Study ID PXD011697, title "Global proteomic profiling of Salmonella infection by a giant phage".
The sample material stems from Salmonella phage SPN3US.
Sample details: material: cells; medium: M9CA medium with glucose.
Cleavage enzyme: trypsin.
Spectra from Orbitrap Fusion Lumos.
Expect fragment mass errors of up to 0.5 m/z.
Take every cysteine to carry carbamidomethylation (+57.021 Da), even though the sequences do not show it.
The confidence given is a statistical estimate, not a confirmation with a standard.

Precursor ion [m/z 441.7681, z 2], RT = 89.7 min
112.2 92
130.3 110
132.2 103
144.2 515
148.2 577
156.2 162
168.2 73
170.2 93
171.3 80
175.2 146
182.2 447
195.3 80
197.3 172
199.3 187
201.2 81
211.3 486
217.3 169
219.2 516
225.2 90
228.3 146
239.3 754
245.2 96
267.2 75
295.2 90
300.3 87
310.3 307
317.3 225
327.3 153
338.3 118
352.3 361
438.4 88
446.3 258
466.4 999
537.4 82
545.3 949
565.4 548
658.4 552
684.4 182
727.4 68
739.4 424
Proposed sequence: (+26)-VIINVVAE
Confidence in the match: very likely
Alternative assignments: none found
Mods: an acetaldehyde adduct on the N-terminus
Monoisotopic mass: 881.5222 Da
Matched intensity: 42%
Observed mass: 881.522 Da
Residues whose order the peaks leave open: V1-I2
What each peak is: 466.4 b4, 239.3 b2, 148.2 y1, 565.4 b5, 219.2 y2, 211.3 a2, 352.3 b3, 438.4 a4, 300.3 y3-H2O, 201.2 y2-H2O